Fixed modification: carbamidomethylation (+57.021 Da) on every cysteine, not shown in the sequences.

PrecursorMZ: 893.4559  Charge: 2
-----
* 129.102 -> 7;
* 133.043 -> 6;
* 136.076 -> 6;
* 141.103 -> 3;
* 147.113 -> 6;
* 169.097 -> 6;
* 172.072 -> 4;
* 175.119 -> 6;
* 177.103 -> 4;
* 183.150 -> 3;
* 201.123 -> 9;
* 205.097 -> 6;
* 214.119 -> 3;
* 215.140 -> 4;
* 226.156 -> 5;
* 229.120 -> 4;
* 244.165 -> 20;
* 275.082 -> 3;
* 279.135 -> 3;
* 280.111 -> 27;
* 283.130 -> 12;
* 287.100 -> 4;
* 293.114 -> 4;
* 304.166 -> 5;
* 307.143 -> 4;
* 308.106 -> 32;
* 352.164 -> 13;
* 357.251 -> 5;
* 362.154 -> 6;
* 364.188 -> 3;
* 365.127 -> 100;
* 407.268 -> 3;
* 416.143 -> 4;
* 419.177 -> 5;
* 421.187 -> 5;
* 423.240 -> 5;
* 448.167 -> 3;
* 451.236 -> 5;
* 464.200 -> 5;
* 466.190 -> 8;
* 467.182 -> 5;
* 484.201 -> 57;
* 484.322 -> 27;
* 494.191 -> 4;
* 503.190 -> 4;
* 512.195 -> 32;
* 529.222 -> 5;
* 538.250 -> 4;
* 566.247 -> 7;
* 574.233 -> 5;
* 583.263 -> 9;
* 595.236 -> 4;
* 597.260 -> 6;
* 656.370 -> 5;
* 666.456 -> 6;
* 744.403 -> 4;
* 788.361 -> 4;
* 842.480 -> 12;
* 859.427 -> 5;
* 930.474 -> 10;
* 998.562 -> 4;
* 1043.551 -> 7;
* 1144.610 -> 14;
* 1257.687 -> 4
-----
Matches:
  LDGNELTLADCNLLPK	99%
Theoretical neutral mass: 1784.8979 Da | Precursor mass error: -0.3 ppm | Bond coverage: 10 of 15 | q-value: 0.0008 | Source protein: Chloride intracellular channel protein 1 (Clic1, Q9Z1Q5) | Location: 168-183 | Taxon: Mus musculus | Specificity: one end was not made by the enzyme | Order not shown by the fragments: L1-D2, G3-E5, C11-L13
Fragment annotation:
-----
* 129.102 -> 7 y1-H2O;
* 133.043 -> 6 imm(C(cam));
* 136.076 -> 6 ?;
* 141.103 -> 3 ?;
* 147.113 -> 6 y1;
* 169.097 -> 6 ?;
* 172.072 -> 4 ?;
* 175.119 -> 6 ?;
* 177.103 -> 4 ?;
* 183.150 -> 3 ?;
* 201.123 -> 9 a2;
* 205.097 -> 6 ?;
* 214.119 -> 3 ?;
* 215.140 -> 4 ?;
* 226.156 -> 5 y2-H2O;
* 229.120 -> 4 b2;
* 244.165 -> 20 y2;
* 275.082 -> 3 ?;
* 279.135 -> 3 ?;
* 280.111 -> 27 ?;
* 283.130 -> 12 ?;
* 287.100 -> 4 internal-DGN;
* 293.114 -> 4 ?;
* 304.166 -> 5 ?;
* 307.143 -> 4 ?;
* 308.106 -> 32 ?;
* 352.164 -> 13 ?;
* 357.251 -> 5 y3;
* 362.154 -> 6 ?;
* 364.188 -> 3 ?;
* 365.127 -> 100 ?;
* 407.268 -> 3 ?;
* 416.143 -> 4 internal-DGNE;
* 419.177 -> 5 ?;
* 421.187 -> 5 ?;
* 423.240 -> 5 ?;
* 448.167 -> 3 ?;
* 451.236 -> 5 ?;
* 464.200 -> 5 ?;
* 466.190 -> 8 ?;
* 467.182 -> 5 ?;
* 484.201 -> 57 ?;
* 484.322 -> 27 ?;
* 494.191 -> 4 ?;
* 503.190 -> 4 internal-DCNL;
* 512.195 -> 32 b5-NH3;
* 529.222 -> 5 b5;
* 538.250 -> 4 ?;
* 566.247 -> 7 ?;
* 574.233 -> 5 ?;
* 583.263 -> 9 ?;
* 595.236 -> 4 ?;
* 597.260 -> 6 ?;
* 656.370 -> 5 ?;
* 666.456 -> 6 ?;
* 744.403 -> 4 y6;
* 788.361 -> 4 ?;
* 842.480 -> 12 ?;
* 859.427 -> 5 y7;
* 930.474 -> 10 y8;
* 998.562 -> 4 ?;
* 1043.551 -> 7 y9;
* 1144.610 -> 14 y10;
* 1257.687 -> 4 y11
-----

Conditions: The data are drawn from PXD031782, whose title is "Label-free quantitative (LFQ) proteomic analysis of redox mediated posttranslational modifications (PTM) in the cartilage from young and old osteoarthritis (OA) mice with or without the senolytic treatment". The sample was obtained from Mus musculus. Conditions of this sample: strain: C57BL/6; material: knee joint cartilage; health: osteoarthritis (anterior cruciate ligament transection). The peptides come from proteins digested with trypsin. These spectra were measured on Q Exactive HF.